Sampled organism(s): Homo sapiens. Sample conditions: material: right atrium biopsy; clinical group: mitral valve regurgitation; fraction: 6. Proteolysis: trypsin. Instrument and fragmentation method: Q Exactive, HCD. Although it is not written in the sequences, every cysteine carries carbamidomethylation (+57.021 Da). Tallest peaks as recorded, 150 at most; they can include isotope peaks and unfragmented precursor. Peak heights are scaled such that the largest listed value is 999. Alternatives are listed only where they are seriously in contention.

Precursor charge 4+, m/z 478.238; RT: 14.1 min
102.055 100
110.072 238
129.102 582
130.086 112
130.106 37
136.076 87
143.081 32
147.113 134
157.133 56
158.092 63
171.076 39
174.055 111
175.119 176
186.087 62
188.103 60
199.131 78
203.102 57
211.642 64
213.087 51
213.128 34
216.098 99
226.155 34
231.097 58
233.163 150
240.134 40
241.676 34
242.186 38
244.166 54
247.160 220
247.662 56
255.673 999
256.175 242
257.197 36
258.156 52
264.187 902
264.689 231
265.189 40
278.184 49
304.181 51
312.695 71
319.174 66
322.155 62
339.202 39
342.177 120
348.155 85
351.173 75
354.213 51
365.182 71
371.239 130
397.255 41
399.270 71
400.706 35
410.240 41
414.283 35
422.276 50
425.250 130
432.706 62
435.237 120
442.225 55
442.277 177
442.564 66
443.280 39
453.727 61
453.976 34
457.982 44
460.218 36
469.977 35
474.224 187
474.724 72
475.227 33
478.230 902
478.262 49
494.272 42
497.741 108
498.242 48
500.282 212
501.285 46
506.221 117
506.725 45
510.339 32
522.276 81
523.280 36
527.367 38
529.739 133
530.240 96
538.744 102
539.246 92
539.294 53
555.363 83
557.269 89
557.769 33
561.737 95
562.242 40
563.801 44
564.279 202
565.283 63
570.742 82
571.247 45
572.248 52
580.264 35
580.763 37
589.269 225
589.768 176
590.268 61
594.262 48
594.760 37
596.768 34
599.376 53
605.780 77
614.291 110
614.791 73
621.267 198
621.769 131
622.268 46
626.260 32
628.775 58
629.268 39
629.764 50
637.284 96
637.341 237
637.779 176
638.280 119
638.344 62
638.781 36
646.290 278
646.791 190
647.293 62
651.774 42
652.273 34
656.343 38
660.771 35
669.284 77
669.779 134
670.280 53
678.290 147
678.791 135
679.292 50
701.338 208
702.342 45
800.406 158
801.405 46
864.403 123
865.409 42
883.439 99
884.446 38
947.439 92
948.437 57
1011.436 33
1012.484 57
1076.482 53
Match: KKNAINTEM[Oxidation]YHEIM[Oxidation]R
Chance of being right: 0.99
Competing matches: n/a
PTMs: oxidation on M9 and oxidation on M14
Share of listed intensity explained: 46%
Bond coverage: 13 of 14
Source protein: Enoyl-CoA delta isomerase 2 (ECI2, O75521)
Location: 160-174
Protein's organism: Homo sapiens
Neutral mass: 1908.923 Da
Stretches of unproven order: none
Identified fragments:
m/z 129.10: b_2^2
m/z 646.29: y_10-64^2
m/z 110.07: imm. H
m/z 637.34: y_5-64
m/z 589.27: y_9-64^2
m/z 500.28: y_4-64
m/z 701.34: y_5
m/z 564.28: y_4
m/z 621.27: y_9^2
m/z 646.79: y_10-64^2 iso1
m/z 474.22: y_7-64^2
m/z 442.28: b_4
m/z 175.12: y_1
m/z 589.77: y_9-64^2 iso1
m/z 800.41: y_6-64
m/z 678.29: y_10^2
m/z 678.79: y_10^2 iso1
m/z 669.78: y_10-17^2
m/z 621.77: y_9^2 iso1
m/z 425.25: b_4-17
m/z 371.24: b_3
m/z 864.40: y_6
m/z 435.24: y_3
m/z 506.22: y_7^2
m/z 538.74: y_8-64^2
m/z 102.06: imm. E
m/z 561.74: y_8-18^2
m/z 947.44: y_7-64
m/z 539.25: y_8-64^2 iso1
m/z 136.08: imm. Y
m/z 555.36: b_5
m/z 570.74: y_8^2
m/z 669.28: y_10-18^2
m/z 351.17: y_5^2
m/z 474.72: y_7-64^2 iso1
m/z 319.17: y_5-64^2
m/z 158.09: y_1-17
m/z 565.28: y_4 iso1
m/z 647.29: y_10-64^2 iso2
m/z 432.71: y_6^2
m/z 322.16: y_2
m/z 638.34: y_5-64 iso1
m/z 590.27: y_9-64^2 iso2
m/z 948.44: y_7-64 iso1
m/z 1076.48: y_8-64
m/z 670.28: y_10-17^2 iso1
m/z 258.16: y_2-64
m/z 354.21: b_3-17
m/z 679.29: y_10^2 iso2
m/z 278.18: b_5^2
m/z 622.27: y_9^2 iso2
m/z 801.41: y_6-64 iso1
m/z 501.29: y_4-64 iso1
m/z 506.73: y_7^2 iso1
m/z 702.34: y_5 iso1
m/z 571.25: y_8^2 iso1
m/z 865.41: y_6 iso1
m/z 562.24: y_8-18^2 iso1
m/z 443.28: b_4 iso1
m/z 527.37: a_5
m/z 257.20: b_2
m/z 400.71: y_6-64^2
m/z 414.28: a_4
m/z 213.13: b_4-17^2
m/z 1011.44: y_7
m/z 475.23: y_7-64^2 iso2